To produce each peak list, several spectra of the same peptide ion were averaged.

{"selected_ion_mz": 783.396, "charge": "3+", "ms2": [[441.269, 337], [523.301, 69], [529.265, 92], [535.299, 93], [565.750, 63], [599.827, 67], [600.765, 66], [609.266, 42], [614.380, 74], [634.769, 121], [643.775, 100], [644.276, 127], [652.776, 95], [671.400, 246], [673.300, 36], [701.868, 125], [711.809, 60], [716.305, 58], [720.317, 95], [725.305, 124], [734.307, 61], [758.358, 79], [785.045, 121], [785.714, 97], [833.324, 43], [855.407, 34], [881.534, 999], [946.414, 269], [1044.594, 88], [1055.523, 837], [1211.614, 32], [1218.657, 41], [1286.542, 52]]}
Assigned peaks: 614.380 [y6] | 671.400 [y7] | 881.534 [y9] | 441.269 [y9²⁺] | 1044.594 [y10] | 1218.657 [y12] | 701.868 [y14²⁺] | 673.300 [b5] | 833.324 [b6] | 946.414 [b7] | 565.750 [b9²⁺] | 609.266 [b10²⁺] | 652.776 [b11²⁺] | 734.307 [b12²⁺] | 1286.542 [b11-H2O] | 643.775 [b11-H2O²⁺] | 725.305 [b12-H2O²⁺] | 644.276 [b11-H2O²⁺ M+1]
Potential peptides:
  WYHVSC[Carbamidomethyl]LPSSSYPLGPIGSIK - high
Chemical formula: C109H162N26O30S

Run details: Organism of origin: Zea mays. The fragmentation method was CID.